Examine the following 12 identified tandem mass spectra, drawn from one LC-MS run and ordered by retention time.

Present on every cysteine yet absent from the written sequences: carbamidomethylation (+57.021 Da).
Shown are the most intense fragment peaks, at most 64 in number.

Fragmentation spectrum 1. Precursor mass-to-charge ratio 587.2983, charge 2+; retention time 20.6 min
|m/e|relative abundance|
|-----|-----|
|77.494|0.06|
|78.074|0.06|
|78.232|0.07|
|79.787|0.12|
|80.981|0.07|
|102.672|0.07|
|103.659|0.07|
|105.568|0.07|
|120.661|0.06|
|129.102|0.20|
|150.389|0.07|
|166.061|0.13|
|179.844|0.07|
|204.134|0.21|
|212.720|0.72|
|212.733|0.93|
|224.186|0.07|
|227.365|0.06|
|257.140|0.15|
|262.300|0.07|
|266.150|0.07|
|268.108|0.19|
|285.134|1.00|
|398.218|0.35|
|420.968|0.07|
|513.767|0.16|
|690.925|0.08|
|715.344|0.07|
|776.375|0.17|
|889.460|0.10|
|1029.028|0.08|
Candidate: FHIEEEGKGK 0.90
Chemical formula: C52H80N14O17 | Monoisotopic mass: 1172.5826 Da | Share of listed intensity explained: 41% | Residues whose order the peaks leave open: E4-K8, G9-K10
Interpreted peaks: 129.102 y1-H2O+, 204.134 y2+, 257.140 a2+, 285.134 b2+, 398.218 b3+, 513.767 y9++, 776.375 y7+, 889.460 y8+

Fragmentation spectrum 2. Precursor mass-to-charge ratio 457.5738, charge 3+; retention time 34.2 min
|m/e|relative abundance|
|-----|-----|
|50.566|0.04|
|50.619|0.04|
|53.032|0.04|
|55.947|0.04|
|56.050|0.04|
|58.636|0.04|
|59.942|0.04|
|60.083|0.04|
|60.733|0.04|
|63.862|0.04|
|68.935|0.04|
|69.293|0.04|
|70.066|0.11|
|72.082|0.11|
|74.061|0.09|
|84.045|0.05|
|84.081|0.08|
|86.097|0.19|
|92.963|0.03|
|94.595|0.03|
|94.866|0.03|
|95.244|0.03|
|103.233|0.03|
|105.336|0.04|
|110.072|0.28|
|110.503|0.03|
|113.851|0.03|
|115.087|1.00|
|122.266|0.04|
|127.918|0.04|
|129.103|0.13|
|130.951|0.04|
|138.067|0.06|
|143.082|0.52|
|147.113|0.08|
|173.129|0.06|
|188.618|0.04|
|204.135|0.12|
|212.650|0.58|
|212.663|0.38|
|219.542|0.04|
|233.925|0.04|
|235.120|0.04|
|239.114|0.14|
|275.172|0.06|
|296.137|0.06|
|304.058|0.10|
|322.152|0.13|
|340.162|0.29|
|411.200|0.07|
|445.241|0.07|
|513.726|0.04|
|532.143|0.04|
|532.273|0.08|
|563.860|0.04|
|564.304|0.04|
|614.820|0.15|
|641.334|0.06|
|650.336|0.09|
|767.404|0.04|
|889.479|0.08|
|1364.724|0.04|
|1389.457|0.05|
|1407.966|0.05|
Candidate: AATTHPFLEQAGK 0.99
Chemical formula: C61H95N17O19 | Monoisotopic mass: 1369.6990 Da | Share of listed intensity explained: 59% | Residues whose order the peaks leave open: T3-H5, P6-L8, E9-Q10
Interpreted peaks: 70.066 imm. P, 74.061 y1++, 84.045 imm. E-H2O, 84.081 imm. K-NH3, 86.097 imm. L/I, 110.072 imm. H, 115.087 a2+, 129.103 y1-H2O+, 143.082 b2+, 147.113 y1+, 204.135 y2+, 235.120 internal HP, 239.114 internal TH, 275.172 y3+, 322.152 internal TTH-H2O, 340.162 internal TTH, 411.200 internal ATTH, 445.241 y8++, 532.273 y5+, 614.820 y11++, 641.334 y12-H2O++, 650.336 y12++, 889.479 y8+

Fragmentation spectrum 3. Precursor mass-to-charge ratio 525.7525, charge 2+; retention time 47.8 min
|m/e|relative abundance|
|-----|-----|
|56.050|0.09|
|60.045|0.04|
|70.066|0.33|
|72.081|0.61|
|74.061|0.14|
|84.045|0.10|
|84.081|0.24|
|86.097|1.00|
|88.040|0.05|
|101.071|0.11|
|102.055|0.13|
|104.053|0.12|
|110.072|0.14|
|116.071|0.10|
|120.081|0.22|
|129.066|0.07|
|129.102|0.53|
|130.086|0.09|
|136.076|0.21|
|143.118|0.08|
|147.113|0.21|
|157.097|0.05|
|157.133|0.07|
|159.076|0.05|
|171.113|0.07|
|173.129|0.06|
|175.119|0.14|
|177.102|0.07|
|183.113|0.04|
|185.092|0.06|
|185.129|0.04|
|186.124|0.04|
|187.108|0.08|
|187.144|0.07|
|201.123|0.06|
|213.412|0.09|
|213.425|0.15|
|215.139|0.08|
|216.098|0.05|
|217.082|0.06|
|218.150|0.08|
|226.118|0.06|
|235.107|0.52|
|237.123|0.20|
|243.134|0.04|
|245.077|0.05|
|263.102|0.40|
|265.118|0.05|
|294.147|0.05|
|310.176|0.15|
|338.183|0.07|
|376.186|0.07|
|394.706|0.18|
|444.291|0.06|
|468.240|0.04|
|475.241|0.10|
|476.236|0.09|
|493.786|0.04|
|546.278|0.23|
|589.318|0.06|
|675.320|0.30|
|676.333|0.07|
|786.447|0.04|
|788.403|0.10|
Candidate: DFIEAHYR 0.99
Chemical formula: C48H67N13O14 | Monoisotopic mass: 1049.4930 Da | Share of listed intensity explained: 46% | Residues whose order the peaks leave open: none
Interpreted peaks: 84.045 imm. E-H2O, 86.097 imm. L/I, 88.040 a1+, 102.055 imm. E, 110.072 imm. H, 120.081 imm. F, 136.076 imm. Y, 175.119 y1+, 215.139 internal IE-CO, 235.107 a2+, 243.134 internal IE, 263.102 b2+, 338.183 y2+, 376.186 b3+, 394.706 y6++, 468.240 y7++, 475.241 y3+, 546.278 y4+, 675.320 y5+, 788.403 y6+

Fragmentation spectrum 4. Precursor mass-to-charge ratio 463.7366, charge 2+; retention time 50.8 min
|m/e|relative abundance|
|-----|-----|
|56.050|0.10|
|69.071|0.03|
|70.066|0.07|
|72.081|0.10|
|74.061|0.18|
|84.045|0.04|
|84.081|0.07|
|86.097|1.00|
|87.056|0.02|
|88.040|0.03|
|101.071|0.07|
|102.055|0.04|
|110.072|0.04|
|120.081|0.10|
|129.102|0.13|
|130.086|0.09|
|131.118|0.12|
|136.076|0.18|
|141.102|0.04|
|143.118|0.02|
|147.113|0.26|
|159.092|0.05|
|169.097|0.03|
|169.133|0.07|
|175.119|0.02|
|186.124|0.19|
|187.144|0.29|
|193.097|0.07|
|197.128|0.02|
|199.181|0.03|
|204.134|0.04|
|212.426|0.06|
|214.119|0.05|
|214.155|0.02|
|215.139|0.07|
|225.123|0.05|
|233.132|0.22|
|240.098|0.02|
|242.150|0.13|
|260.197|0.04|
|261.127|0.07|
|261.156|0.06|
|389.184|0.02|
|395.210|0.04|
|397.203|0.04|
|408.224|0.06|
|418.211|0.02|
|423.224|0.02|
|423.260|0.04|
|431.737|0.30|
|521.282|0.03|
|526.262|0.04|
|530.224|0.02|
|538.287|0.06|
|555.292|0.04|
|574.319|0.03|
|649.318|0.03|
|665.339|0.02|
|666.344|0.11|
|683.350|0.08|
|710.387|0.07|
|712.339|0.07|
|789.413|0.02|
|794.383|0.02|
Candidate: M[Oxidation]LQDYIK 0.99
Chemical formula: C41H67N9O13S | Monoisotopic mass: 925.4579 Da | Share of listed intensity explained: 51% | Residues whose order the peaks leave open: M1-L2
Interpreted peaks: 84.045 imm. Q-NH3, 84.081 imm. K-NH3, 86.097 imm. L/I, 88.040 imm. D, 101.071 imm. Q, 129.102 y1-H2O+, 130.086 y1-NH3+, 136.076 imm. Y, 147.113 y1+, 197.128 b2-CH4SO+, 233.132 a2+, 260.197 y2+, 261.127 b2+, 389.184 b3+, 423.260 y3+, 431.737 precursor-CH4SO++, 538.287 y4+, 649.318 y5-NH3+, 666.344 y5+
Looks chimeric with: IQQFFGGK (2+, m/z 462.75): 204.134 y2+, 242.150 b2+, 261.156 y3+, 408.224 y4+, 555.292 y5+, 683.350 y6+

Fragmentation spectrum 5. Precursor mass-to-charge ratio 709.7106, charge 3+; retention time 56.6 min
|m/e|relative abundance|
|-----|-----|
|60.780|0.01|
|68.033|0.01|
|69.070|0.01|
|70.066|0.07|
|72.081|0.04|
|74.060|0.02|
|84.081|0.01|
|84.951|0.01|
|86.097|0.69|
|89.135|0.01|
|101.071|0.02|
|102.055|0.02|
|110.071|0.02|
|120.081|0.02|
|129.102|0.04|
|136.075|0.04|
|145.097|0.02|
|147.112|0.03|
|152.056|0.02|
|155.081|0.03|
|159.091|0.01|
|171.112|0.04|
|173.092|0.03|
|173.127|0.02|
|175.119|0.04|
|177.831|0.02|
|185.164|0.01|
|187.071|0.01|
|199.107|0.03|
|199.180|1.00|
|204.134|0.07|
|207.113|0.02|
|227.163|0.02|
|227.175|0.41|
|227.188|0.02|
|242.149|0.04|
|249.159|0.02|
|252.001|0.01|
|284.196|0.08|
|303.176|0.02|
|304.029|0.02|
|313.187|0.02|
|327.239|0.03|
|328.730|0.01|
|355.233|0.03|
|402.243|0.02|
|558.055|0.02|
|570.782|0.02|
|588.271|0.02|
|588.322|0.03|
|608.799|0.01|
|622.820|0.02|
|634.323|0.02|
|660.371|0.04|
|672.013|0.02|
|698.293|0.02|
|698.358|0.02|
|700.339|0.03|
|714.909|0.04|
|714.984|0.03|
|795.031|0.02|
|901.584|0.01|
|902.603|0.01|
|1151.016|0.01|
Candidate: IIGAANTLEHRVYVEQEGK 0.90
Chemical formula: C93H151N27O30 | Monoisotopic mass: 2126.1120 Da | Share of listed intensity explained: 75% | Residues whose order the peaks leave open: A5-E9, H10-E17
Interpreted peaks: 72.081 imm. V, 74.060 y1++, 84.081 imm. K-NH3, 86.097 imm. L/I, 101.071 imm. Q, 102.055 imm. E, 110.071 imm. H, 129.102 y1-H2O+, 136.075 imm. Y, 147.112 y1+, 171.112 internal IG, 187.071 internal EG, 199.180 a2+, 204.134 y2+, 227.175 b2+, 242.149 internal IGA, 284.196 b3+, 313.187 internal IGAA, 327.239 a4+, 355.233 b4+, 622.820 y10++, 634.323 y17+++, 672.013 y18+++

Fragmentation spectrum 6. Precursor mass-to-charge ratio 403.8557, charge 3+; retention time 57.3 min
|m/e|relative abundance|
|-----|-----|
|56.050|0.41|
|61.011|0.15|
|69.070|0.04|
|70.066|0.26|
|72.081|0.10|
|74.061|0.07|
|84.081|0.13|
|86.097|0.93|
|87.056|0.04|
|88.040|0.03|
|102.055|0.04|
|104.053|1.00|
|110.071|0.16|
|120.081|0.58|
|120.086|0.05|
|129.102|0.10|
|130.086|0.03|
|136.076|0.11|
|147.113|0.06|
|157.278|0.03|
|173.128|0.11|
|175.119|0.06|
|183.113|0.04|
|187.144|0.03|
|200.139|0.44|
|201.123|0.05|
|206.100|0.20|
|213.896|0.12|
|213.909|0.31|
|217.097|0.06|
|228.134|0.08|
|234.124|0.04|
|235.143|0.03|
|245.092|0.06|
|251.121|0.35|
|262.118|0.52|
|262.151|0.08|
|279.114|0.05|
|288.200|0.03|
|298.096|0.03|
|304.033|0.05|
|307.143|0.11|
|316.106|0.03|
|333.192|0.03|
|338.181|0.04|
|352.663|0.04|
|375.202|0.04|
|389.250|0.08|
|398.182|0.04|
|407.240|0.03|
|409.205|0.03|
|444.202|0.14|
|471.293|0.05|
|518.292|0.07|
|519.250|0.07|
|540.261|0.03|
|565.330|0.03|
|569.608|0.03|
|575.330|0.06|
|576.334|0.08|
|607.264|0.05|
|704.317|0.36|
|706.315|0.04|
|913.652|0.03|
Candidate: MFNLPYHCK 0.99
Chemical formula: C55H80N14O13S2 | Monoisotopic mass: 1208.5471 Da | Share of listed intensity explained: 68% | Residues whose order the peaks leave open: M1-F2
Interpreted peaks: 70.066 imm. P, 74.061 y1++, 84.081 imm. K-NH3, 86.097 imm. L/I, 87.056 imm. N, 104.053 imm. M, 110.071 imm. H, 120.081 imm. F, 129.102 y1-H2O+, 130.086 y1-NH3+, 136.076 imm. Y, 147.113 y1+, 200.139 internal NL-CO, 228.134 internal NL, 234.124 internal FN-CO, 251.121 a2+, 262.118 internal FN, 279.114 b2+, 298.096 internal HC, 307.143 y2+, 352.663 y5++, 375.202 internal FNL, 398.182 precursor-NH3+++, 409.205 y6++, 444.202 y3+, 607.264 y4+, 704.317 y5+
Looks chimeric with: IHVGPAIETLR (3+, m/z 402.57): 175.119 y1+, 288.200 y2+, 389.250 y3+, 407.240 b4+, 518.292 y4+, 575.330 b6+

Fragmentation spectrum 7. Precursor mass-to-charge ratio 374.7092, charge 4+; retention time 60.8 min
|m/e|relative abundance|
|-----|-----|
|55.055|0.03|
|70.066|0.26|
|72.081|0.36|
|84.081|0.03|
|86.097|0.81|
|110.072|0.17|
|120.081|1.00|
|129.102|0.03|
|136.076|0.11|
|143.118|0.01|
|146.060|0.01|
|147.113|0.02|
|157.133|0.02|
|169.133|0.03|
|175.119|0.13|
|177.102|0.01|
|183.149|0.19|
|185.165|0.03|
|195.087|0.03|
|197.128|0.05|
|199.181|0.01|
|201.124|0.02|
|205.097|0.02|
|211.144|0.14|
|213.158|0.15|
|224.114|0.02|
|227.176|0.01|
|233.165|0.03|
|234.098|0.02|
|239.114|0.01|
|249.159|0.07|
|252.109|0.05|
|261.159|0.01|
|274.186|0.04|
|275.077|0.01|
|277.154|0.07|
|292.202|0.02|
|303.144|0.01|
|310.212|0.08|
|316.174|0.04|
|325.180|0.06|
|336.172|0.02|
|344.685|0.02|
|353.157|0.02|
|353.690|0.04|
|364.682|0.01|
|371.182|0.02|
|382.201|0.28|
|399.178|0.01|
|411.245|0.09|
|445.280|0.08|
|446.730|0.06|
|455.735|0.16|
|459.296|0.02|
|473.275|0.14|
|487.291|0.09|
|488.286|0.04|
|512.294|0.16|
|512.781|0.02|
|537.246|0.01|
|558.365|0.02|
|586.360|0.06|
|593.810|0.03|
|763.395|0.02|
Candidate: VPIYLFGGHTHVR 0.99
Chemical formula: C71H106N20O16 | Monoisotopic mass: 1494.8096 Da | Share of listed intensity explained: 89% | Residues whose order the peaks leave open: V1-P2
Interpreted peaks: 70.066 imm. P, 72.081 imm. V, 86.097 imm. L/I, 110.072 imm. H, 120.081 imm. F, 136.076 imm. Y, 169.133 a2+, 175.119 y1+, 177.102 internal FG-CO, 183.149 internal PI-CO, 195.087 internal GH, 197.128 b2+, 205.097 internal FG, 211.144 internal PI, 233.165 internal LF-CO, 239.114 internal HT, 249.159 internal IY-CO, 252.109 internal GGH, 261.159 internal LF, 274.186 y2+, 277.154 internal IY, 292.202 b3-H2O+, 310.212 b3+, 316.174 y5-H2O++, 325.180 y5++, 344.685 y6-H2O++, 353.157 internal GGHT, 353.690 y6++, 382.201 y7++, 399.178 internal FGGH, 411.245 y3+, 445.280 a4+, 446.730 y8-H2O++, 455.735 y8++, 473.275 b4+, 487.291 internal PIYL, 512.294 y4+, 558.365 a5+, 586.360 b5+, 593.810 y10++, 763.395 y7+

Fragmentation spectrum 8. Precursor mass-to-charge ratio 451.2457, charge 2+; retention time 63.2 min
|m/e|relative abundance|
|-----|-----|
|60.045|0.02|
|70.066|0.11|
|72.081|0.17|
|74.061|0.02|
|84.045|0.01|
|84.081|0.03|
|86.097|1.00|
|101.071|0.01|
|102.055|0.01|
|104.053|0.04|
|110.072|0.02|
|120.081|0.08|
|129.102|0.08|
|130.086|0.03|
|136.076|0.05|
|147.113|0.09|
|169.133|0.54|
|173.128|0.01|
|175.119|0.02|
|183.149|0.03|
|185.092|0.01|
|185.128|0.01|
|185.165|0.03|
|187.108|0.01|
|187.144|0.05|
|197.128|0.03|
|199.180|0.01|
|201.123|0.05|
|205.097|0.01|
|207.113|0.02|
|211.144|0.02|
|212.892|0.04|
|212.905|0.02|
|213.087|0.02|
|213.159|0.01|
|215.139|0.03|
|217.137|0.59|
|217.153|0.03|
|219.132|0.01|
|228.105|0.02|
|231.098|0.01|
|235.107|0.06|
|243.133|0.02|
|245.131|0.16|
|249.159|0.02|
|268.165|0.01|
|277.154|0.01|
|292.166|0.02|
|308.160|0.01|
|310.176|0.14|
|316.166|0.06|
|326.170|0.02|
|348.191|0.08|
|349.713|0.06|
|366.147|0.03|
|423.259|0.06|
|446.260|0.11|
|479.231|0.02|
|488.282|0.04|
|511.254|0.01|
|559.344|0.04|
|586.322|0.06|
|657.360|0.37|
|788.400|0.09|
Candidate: LMAYLYK 0.99
Chemical formula: C44H68N8O10S | Monoisotopic mass: 900.4779 Da | Share of listed intensity explained: 63% | Residues whose order the peaks leave open: none
Interpreted peaks: 84.081 imm. K-NH3, 86.097 imm. L/I, 104.053 imm. M, 129.102 y1-H2O+, 130.086 y1-NH3+, 136.076 imm. Y, 147.113 y1+, 207.113 internal AY-CO, 217.137 a2+, 235.107 internal AY, 245.131 b2+, 249.159 internal YL-CO, 277.154 internal YL, 292.166 y2-H2O+, 310.176 y2+, 316.166 b3+, 348.191 internal AYL, 366.147 internal MAY, 423.259 y3+, 479.231 b4+, 511.254 internal AYLY, 586.322 y4+, 657.360 y5+, 788.400 y6+

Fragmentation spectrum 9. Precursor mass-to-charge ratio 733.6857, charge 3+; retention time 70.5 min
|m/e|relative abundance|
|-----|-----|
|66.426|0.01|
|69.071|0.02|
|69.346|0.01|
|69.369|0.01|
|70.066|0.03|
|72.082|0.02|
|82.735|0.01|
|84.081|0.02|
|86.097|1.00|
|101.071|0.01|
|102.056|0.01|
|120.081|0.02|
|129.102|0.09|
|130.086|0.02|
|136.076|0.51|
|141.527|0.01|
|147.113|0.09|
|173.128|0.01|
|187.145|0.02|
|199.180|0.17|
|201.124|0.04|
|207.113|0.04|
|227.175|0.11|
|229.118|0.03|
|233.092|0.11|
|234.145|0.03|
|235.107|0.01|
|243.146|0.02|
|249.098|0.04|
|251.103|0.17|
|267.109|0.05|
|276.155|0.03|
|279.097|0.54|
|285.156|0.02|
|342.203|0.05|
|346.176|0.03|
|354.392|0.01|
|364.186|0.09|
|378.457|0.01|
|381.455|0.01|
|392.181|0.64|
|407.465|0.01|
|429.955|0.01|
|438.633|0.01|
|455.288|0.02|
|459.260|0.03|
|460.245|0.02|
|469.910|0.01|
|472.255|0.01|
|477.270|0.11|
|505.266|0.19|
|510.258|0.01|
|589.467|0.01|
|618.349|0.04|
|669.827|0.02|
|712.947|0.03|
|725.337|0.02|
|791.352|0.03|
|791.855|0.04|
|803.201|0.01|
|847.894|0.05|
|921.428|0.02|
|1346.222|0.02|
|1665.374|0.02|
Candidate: YDIIIDESSNKPGEQSFEK 0.90
Chemical formula: C96H147N23O36 | Monoisotopic mass: 2198.0379 Da | Share of listed intensity explained: 86% | Residues whose order the peaks leave open: Y1-D2, D6-K11, P12-Q15, S16-F17
Interpreted peaks: 70.066 imm. P, 84.081 imm. K-NH3, 86.097 imm. L/I, 101.071 imm. Q, 102.056 imm. E, 120.081 imm. F, 129.102 y1-H2O+, 130.086 y1-NH3+, 136.076 imm. Y, 147.113 y1+, 199.180 internal II-CO, 201.124 internal DI-CO, 207.113 internal SF-CO, 227.175 internal II, 229.118 internal DI, 235.107 internal SF, 243.146 internal NK, 251.103 a2+, 276.155 y2+, 279.097 b2+, 342.203 internal DII, 364.186 a3+, 392.181 b3+, 455.288 internal DIII, 477.270 a4+, 505.266 b4+, 510.258 y4+, 618.349 b5+, 791.352 y14++, 791.855 y14++ isotope, 847.894 y15++, 921.428 y8+

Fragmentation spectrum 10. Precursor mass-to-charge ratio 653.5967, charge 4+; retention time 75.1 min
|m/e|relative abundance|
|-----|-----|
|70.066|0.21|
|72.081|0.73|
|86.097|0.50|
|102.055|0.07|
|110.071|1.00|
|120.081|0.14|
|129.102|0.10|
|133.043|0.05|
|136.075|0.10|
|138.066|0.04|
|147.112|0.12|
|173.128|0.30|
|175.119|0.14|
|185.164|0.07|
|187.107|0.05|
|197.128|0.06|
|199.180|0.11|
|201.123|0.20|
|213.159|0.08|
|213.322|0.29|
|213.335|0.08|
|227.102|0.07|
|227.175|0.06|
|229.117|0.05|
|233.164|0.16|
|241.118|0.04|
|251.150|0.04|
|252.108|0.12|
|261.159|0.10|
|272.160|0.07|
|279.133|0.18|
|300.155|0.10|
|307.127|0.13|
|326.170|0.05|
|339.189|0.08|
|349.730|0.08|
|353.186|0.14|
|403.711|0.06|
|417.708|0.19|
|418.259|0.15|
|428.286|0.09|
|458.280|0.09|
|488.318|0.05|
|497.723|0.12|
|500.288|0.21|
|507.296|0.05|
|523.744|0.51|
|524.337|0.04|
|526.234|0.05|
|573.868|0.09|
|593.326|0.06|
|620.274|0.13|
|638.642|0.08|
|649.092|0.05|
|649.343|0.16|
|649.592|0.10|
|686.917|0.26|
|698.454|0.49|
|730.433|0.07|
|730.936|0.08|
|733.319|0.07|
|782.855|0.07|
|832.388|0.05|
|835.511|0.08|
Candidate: HNKPEVECGTSPEVVLHPLIISR 0.99
Chemical formula: C114H187N33O35S | Monoisotopic mass: 2610.3588 Da | Share of listed intensity explained: 70% | Residues whose order the peaks leave open: H1-N2, K3-V6, P12-E13, P18-L19, I20-S22
Interpreted peaks: 70.066 imm. P, 72.081 imm. V, 86.097 imm. L/I, 102.055 imm. E, 110.071 imm. H, 133.043 imm. C(cam), 173.128 internal IS-CO, 175.119 y1+, 185.164 internal VL-CO, 199.180 internal LI-CO, 201.123 internal IS, 213.159 internal VL, 227.102 internal PE, 227.175 internal LI, 229.117 internal EV, 251.150 internal LH, 252.108 b2+, 326.170 internal PEV, 349.730 y6++, 353.186 b6++, 417.708 b7++, 418.259 y7++, 458.280 y12+++, 488.318 y4+, 497.723 b8++, 524.337 y9++, 526.234 b9++, 573.868 y10++, 593.326 y16+++, 620.274 b11++, 638.642 b17+++, 649.092 precursor-H2O++++, 649.343 precursor-NH3++++, 649.592 precursor-NH3++++ isotope, 686.917 y12++, 698.454 y6+, 730.433 y13++, 730.936 y13++ isotope, 733.319 b13++, 782.855 b14++, 832.388 b15++, 835.511 y7+

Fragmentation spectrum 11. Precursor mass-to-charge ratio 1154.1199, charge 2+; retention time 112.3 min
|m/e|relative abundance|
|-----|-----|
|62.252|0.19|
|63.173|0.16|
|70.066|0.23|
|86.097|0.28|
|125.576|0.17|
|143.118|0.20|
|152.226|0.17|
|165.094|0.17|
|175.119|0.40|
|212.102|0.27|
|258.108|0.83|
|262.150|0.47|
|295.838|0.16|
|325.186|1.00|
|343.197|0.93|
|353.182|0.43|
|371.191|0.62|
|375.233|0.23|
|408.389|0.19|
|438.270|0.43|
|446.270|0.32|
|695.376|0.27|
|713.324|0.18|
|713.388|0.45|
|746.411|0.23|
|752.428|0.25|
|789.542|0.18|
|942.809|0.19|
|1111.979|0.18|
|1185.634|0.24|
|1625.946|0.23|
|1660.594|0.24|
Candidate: EAGIPAGVINTVPGLGATAGDAISR 0.90
Chemical formula: C99H167N29O34 | Monoisotopic mass: 2306.2230 Da | Share of listed intensity explained: 61% | Residues whose order the peaks leave open: E1-G3, P5-V8, I9-D21
Interpreted peaks: 70.066 imm. P, 86.097 imm. L/I, 175.119 y1+, 258.108 b3+, 262.150 y2+, 325.186 internal PAGV, 343.197 a4+, 353.182 b4-H2O+, 371.191 b4+, 375.233 y3+, 438.270 internal PAGVI, 446.270 y4+, 695.376 b8+

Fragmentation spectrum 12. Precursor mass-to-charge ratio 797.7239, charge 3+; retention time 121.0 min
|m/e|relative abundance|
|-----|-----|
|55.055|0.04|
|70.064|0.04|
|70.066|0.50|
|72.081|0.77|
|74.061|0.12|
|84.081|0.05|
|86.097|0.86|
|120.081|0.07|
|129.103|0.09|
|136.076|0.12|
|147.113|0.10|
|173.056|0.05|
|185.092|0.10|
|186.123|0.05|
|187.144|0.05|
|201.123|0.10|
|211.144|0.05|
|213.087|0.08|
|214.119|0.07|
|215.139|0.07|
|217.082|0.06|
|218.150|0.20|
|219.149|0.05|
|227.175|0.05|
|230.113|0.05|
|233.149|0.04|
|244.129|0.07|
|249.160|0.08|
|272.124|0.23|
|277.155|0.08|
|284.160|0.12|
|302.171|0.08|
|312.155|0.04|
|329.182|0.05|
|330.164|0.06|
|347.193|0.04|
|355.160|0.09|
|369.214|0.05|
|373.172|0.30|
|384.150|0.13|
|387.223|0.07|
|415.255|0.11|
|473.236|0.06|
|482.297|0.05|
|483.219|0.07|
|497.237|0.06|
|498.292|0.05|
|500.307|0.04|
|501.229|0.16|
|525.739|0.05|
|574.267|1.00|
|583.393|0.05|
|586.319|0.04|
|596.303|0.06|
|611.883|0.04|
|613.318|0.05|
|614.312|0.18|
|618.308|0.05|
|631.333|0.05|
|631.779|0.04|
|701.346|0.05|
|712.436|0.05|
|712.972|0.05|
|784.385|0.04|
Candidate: GDVTGALSTILTDPPYGDGVDEAK 0.99
Chemical formula: C103H163N25O40 | Monoisotopic mass: 2390.1489 Da | Share of listed intensity explained: 83% | Residues whose order the peaks leave open: G1-D2, G5-A6, T9-T12, P15-D18, G19-D21
Interpreted peaks: 70.066 imm. P, 72.081 imm. V, 74.061 y1++, 84.081 imm. K-NH3, 86.097 imm. L/I, 129.103 y1-H2O+, 136.076 imm. Y, 147.113 y1+, 173.056 b2+, 185.092 internal DP-CO, 187.144 internal TI-CO, 201.123 y2-NH3+, 213.087 internal DP, 215.139 internal TI, 217.082 internal TD, 218.150 y2+, 227.175 internal IL, 230.113 internal TGA, 244.129 a3+, 272.124 b3+, 284.160 internal LST-H2O, 302.171 internal LST, 329.182 y3-H2O+, 330.164 y3-NH3+, 347.193 y3+, 355.160 b4-H2O+, 373.172 b4+, 415.255 internal LSTI, 473.236 a6+, 483.219 b6-H2O+, 501.229 b6+, 525.739 y10++, 574.267 y11++, 586.319 a7+, 596.303 b7-H2O+, 614.312 b7+, 618.308 y6+, 631.779 y12++, 701.346 b8+, 784.385 b9-H2O+

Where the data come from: The material is from Cryptococcus neoformans VNI. Conditions of this sample: strain: clinical isolate 2807 (VNI); material: cytoplasmic protein extract of yeast cells; medium: minimal medium. Proteins were cut into peptides with trypsin. Acquired on Q Exactive HF.